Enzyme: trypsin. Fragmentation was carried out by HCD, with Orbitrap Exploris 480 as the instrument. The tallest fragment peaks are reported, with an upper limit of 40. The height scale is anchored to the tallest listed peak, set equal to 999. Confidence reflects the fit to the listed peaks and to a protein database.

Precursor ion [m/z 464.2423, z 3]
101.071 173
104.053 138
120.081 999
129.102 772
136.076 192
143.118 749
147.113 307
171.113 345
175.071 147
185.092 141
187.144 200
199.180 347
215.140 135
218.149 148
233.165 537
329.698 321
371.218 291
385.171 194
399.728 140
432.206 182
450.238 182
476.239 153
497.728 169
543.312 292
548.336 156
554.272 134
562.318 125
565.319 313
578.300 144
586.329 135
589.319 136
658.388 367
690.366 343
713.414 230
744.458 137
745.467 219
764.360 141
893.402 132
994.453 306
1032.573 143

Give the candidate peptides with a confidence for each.
AVLLTEDEMNKK 90%

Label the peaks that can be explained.
M immonium (104.05), y1-H2O (129.10), a2 (143.12), y1 (147.11), b2 (171.11), y8²⁺ (497.73), y9²⁺ (554.27), y6 (764.36), y7 (893.40), y8 (994.45)

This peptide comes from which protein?
tRNA threonylcarbamoyladenosine dehydratase (tcdA, A0A6N2X6U6, Bacteroides intestinalis), residues 200 to 211; the same sequence is also encoded elsewhere (other genes: 7).

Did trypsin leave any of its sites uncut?
1: after K11.

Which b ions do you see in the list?
b2.